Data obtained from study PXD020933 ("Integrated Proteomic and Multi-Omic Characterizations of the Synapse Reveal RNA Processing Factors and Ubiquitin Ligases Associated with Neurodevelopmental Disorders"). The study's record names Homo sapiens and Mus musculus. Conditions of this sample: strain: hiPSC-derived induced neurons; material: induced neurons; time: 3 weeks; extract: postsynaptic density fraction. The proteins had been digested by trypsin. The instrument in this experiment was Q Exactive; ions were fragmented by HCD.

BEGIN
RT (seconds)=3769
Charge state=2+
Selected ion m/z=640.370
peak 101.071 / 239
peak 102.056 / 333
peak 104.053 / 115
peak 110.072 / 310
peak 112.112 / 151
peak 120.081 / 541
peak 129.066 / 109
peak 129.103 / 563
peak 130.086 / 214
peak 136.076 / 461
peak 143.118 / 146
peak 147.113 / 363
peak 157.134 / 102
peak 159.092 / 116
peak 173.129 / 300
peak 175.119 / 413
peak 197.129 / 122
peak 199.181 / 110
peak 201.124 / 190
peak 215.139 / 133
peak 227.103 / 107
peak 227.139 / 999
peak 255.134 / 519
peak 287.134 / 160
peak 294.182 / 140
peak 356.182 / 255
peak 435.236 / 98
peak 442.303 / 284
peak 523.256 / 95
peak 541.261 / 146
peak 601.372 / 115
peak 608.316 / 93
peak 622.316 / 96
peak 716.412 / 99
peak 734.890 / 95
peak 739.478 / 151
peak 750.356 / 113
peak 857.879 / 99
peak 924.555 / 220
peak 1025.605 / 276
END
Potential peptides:
1. [Delta:H(2)C(2)]-DLTGQVPTPVVK, very low, 35%
Assignments: 101.071 (immonium Q) | 129.103 (y1-18) | 130.086 (y1-17) | 147.113 (y1) | 227.139 (a2) | 255.134 (b2) | 287.134 (internal TGQ) | 356.182 (b3) | 442.303 (y4) | 523.256 (b5-18) | 541.261 (b5) | 622.316 (b6-18) | 739.478 (y7) | 924.555 (y9) | 1025.605 (y10)